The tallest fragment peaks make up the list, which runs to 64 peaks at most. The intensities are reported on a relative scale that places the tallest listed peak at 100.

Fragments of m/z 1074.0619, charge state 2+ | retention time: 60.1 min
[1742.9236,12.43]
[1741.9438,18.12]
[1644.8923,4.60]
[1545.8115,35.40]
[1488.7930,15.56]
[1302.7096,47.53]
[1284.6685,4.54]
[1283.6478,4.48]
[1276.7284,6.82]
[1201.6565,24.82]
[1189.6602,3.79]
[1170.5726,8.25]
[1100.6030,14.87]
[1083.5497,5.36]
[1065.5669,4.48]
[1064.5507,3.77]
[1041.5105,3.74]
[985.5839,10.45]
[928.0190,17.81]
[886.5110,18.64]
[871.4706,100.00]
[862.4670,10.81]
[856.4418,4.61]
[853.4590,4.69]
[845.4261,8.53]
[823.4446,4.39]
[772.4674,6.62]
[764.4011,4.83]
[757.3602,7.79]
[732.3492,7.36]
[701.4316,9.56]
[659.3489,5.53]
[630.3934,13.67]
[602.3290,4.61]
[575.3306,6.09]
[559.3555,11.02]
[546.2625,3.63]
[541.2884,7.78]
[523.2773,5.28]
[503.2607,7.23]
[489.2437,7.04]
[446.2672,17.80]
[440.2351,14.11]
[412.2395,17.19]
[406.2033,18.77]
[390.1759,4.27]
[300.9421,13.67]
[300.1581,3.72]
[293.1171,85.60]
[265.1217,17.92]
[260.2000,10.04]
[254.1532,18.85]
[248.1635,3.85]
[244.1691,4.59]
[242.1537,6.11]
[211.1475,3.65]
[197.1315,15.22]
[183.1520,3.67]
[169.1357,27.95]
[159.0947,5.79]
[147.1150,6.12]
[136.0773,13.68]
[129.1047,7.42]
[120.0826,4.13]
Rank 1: YEIPVGWTTDVNAAALGELK [90%]
Modified residues: none
Chemical formula: C98H151N23O31
Monoisotopic mass: 2146.0946 Da
Precursor mass error: +6.8 ppm
Matched intensity: 82%
Backbone bonds with an ion: 17 of 19
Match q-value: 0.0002
Protein match: Fructokinase (RAK27_00030, A0AAW9K0W6)
Protein positions: 95-114
Taxon: Carnobacterium maltaromaticum
Residues the ladder does not order: Y1-E2, G17-E18
Ions assigned: 129.1047 [y1-H2O]; 136.0773 [imm Y]; 147.1150 [y1]; 159.0947 [imm W]; 169.1357 [internal PV-CO]; 183.1520 [internal IP-CO]; 197.1315 [internal PV]; 211.1475 [internal IP]; 242.1537 [internal ALG]; 254.1532 [internal PVG]; 260.2000 [y2]; 265.1217 [a2]; 293.1171 [b2]; 300.1581 [internal LGE]; 406.2033 [b3]; 440.2351 [internal PVGW]; 446.2672 [y4]; 503.2607 [b4]; 541.2884 [internal PVGWT]; 559.3555 [y5]; 602.3290 [b5]; 630.3934 [y6]; 659.3489 [b6]; 701.4316 [y7]; 764.4011 [y15-H2O++]; 772.4674 [y8]; 845.4261 [b7]; 862.4670 [y17-H2O++]; 871.4706 [y17++]; 886.5110 [y9]; 928.0190 [y18++]; 985.5839 [y10]; 1065.5669 [p-NH3++]; 1100.6030 [y11]; 1201.6565 [y12]; 1302.7096 [y13]; 1488.7930 [y14]; 1545.8115 [y15]; 1644.8923 [y16]; 1741.9438 [y17]

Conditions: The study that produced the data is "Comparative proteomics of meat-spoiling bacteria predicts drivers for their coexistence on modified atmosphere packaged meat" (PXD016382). Sample details: material: bacterial cells; medium: meat simulation medium; time: exponential growth phase. Proteolysis was carried out with trypsin. Note that the data were acquired on Q Exactive HF-X with HCD fragmentation.